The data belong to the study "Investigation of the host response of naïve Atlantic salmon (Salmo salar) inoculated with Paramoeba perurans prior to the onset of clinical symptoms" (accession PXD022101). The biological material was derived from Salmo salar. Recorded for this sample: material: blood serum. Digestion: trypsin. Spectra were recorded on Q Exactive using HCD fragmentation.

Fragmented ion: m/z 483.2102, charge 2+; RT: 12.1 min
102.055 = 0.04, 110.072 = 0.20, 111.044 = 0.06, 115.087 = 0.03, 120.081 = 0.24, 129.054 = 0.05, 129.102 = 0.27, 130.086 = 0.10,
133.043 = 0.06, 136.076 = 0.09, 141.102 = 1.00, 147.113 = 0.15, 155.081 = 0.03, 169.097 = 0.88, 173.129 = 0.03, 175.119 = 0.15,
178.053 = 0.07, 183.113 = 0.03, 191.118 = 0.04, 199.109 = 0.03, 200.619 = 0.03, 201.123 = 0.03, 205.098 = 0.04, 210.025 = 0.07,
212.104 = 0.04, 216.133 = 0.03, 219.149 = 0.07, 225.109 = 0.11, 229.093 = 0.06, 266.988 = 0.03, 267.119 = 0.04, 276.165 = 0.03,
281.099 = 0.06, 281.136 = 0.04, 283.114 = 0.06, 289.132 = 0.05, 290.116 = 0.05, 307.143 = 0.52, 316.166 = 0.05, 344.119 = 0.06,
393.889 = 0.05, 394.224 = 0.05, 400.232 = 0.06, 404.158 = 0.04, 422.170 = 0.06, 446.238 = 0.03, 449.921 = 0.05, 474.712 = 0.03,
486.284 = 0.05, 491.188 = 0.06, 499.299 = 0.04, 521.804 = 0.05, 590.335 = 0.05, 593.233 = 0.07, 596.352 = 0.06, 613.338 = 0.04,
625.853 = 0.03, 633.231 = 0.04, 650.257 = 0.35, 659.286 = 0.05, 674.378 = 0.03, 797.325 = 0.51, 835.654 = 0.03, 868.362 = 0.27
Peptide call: PAFGGNDC(+57.02)K
Posterior probability: 99%
Precursor mass error: -1.5 ppm
Explained intensity: 68%
Annotated peaks: y1 at 147.113, y2 at 307.143, y3 at 422.170, y5 at 593.233, y6 at 650.257, y7 at 797.325, y8 at 868.362, b2 at 169.097, b3 at 316.166, y1-H2O at 129.102, y1-NH3 at 130.086, y2-H2O at 289.132, y2-NH3 at 290.116, y3-H2O at 404.158, y6-NH3 at 633.231, a2 at 141.102, int(FG) at 205.098, int(GGN) at 229.093, int(GGND) at 344.119, immonium F at 120.081, immonium C(cam) at 133.043